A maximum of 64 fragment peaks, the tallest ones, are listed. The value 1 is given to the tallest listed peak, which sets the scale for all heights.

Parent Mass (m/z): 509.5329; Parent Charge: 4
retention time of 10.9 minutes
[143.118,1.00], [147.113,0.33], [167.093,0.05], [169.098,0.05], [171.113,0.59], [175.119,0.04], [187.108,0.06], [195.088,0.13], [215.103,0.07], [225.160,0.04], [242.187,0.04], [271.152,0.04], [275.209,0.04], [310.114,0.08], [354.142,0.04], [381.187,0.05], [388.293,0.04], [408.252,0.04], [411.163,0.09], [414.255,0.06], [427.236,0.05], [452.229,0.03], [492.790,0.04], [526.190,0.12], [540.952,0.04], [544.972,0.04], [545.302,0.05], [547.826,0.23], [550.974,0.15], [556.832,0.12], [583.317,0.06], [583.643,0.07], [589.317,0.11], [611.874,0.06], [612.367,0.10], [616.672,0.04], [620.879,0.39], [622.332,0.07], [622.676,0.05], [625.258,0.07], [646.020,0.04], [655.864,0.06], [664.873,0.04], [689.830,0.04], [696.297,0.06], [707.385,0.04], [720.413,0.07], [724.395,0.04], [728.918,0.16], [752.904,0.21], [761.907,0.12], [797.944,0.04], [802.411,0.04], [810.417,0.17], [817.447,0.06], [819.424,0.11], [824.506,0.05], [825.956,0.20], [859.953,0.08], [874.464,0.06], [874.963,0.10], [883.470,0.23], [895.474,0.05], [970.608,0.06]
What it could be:
- VAVDGHTDNRPIRSELKK, high
Mods: none; Precursor error: +2.7 ppm; Explained intensity: 64%; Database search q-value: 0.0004; Source protein: Putative Outer membrane protein, OmpA/MotB family (NITMOv2_0198, A0A0K2G6R5); Precursor neutral mass: 2034.102 Da
Matched peaks: {"143.118": "a2", "147.113": "y1", "167.093": "internal-GH-CO", "171.113": "b2", "187.108": "internal-VD-CO", "195.088": "internal-GH", "215.103": "internal-VD", "242.187": "a3", "271.152": "internal-NR", "275.209": "y2", "310.114": "internal-DGH", "354.142": "internal-HTD", "388.293": "y3", "411.163": "internal-DGHT", "414.255": "y10+++", "550.974": "y14+++", "583.317": "internal-PIRSE", "589.317": "y15+++", "611.874": "y10-H2O++", "612.367": "y10-NH3++", "620.879": "y10++", "646.020": "y17+++", "728.918": "y12++", "817.447": "y14-NH3++", "825.956": "y14++", "874.464": "y15-H2O++", "874.963": "y15-NH3++", "883.470": "y15++", "970.608": "y8"}

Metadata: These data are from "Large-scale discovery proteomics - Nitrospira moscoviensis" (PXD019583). Taxonomy: Nitrospira moscoviensis. Conditions of this sample: strain: M-1; genome: NZ_CP011801.1; material: cells; medium: NOB mineral salts medium with nitrite; setting: membrane bioreactor, steady state; extract: membrane protein fraction (DDM solubilised). The peptides result from digestion with trypsin. Note that the instrument was Q Exactive.